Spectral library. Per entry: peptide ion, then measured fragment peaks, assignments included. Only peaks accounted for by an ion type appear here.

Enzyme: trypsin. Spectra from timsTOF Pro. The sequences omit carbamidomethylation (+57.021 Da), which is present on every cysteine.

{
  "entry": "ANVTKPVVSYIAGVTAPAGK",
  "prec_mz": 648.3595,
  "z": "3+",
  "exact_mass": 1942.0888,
  "moz": [355.190, 372.224, 386.216, 439.759, 443.260, 521.292, 530.289, 544.307, 642.353, 643.379, 700.390, 710.413, 750.925, 771.433, 781.484, 809.475, 878.507, 884.511, 896.511, 1030.532, 1041.572, 1042.534, 1047.580, 1059.578, 1172.653, 1243.680, 1300.708],
  "I": [90, 254, 66, 48, 171, 76, 57, 500, 138, 63, 569, 121, 51, 999, 53, 249, 436, 175, 292, 97, 63, 50, 67, 539, 263, 121, 58],
  "annotation": ["y_4-17", "y_4", "y_9^2+", "b_9-18^2+", "y_5", "b_10-18^2+", "b_10^2+", "y_6", "b_13-17^2+", "y_7", "y_8", "b_7", "b_15^2+", "y_9", "a_8", "b_8", "b_9-18", "y_10", "b_9", "y_11-17", "b_10-18", "b_10-17", "y_11", "b_10", "b_11", "b_12", "b_13"]
}
Conf.: 0.99

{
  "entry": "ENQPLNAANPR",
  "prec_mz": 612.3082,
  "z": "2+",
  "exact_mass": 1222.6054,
  "moz": [354.140, 372.150, 386.213, 451.191, 457.250, 528.287, 642.329, 749.348, 755.411, 852.461, 980.517, 1094.568],
  "I": [52, 48, 16, 32, 111, 135, 146, 28, 233, 999, 103, 16],
  "annotation": ["b_3-18", "b_3", "y_3", "b_4-18", "y_4", "y_5", "y_6", "b_7-18", "y_7", "y_8", "y_9", "y_10"]
}
Conf.: 0.99

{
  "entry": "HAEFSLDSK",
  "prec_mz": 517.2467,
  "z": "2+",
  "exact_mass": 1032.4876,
  "moz": [234.148, 243.108, 320.137, 349.173, 549.287, 554.241, 572.245, 657.335, 667.330, 678.337, 685.330, 696.354, 782.339, 800.362, 807.375, 825.391, 896.435, 1033.493],
  "I": [81, 53, 61, 225, 50, 203, 83, 150, 55, 79, 63, 61, 122, 419, 100, 233, 463, 999],
  "annotation": ["y_2", "b_4^2+", "b_3-18", "y_3", "y_5", "b_5-18", "b_5", "a_6", "b_6-18", "y_6-18", "b_6", "y_6", "b_7-18", "b_7", "y_7-18", "y_7", "y_8", "p"]
}
Conf.: 0.99